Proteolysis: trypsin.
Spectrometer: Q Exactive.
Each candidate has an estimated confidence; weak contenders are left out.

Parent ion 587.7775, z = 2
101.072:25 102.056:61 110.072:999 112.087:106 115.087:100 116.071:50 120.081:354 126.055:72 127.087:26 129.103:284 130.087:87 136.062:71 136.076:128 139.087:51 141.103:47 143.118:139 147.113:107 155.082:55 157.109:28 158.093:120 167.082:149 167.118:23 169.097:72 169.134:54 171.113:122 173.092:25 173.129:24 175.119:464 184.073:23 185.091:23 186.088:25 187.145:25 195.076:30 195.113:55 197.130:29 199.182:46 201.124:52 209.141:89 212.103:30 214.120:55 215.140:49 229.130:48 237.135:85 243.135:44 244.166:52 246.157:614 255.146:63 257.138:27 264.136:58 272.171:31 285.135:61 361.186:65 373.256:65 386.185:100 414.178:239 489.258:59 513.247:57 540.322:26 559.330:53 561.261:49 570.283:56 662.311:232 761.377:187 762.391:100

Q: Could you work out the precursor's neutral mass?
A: Take the m/z, subtract 1.00728, multiply what remains by 2, and you get 1173.540 Da.

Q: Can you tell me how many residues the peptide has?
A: 10 amino acid residues.

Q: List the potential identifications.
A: [+42.0106]-SFHVTAEDAR, 0.99

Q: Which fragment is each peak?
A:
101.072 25 ?
102.056 61 a1
110.072 999 imm H
112.087 106 imm R-NH3
115.087 100 ?
116.071 50 ?
120.081 354 imm F
126.055 72 ?
127.087 26 ?
129.103 284 ?
130.087 87 ?
136.062 71 ?
136.076 128 ?
139.087 51 ?
141.103 47 ?
143.118 139 ?
147.113 107 ?
155.082 55 int TA-H2O
157.109 28 y1-H2O
158.093 120 y1-NH3
167.082 149 ?
167.118 23 ?
169.097 72 ?
169.134 54 ?
171.113 122 ?
173.092 25 int TA
173.129 24 int VT-CO
175.119 464 y1
184.073 23 ?
185.091 23 ?
186.088 25 ?
187.145 25 ?
195.076 30 ?
195.113 55 ?
197.130 29 ?
199.182 46 ?
201.124 52 int VT
209.141 89 int HV-CO
212.103 30 ?
214.120 55 ?
215.140 49 ?
229.130 48 y2-NH3
237.135 85 int HV
243.135 44 ?
244.166 52 ?
246.157 614 y2
255.146 63 ?
257.138 27 int FH-CO
264.136 58 ?
272.171 31 ?
285.135 61 int FH
361.186 65 y3
373.256 65 ?
386.185 100 a3
414.178 239 b3
489.258 59 ?
513.247 57 b4
540.322 26 ?
559.330 53 ?
561.261 49 y5
570.283 56 ?
662.311 232 y6
761.377 187 y7
762.391 100 ?

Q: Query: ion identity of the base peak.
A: The ion at m/z 110.072 is imm H, corresponding to the immonium ion of histidine.

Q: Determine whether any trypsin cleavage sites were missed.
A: None present.

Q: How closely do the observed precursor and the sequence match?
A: The calculated value is m/z 587.7780, and the resulting error is -0.9 ppm.

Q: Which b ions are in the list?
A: b3 and b4.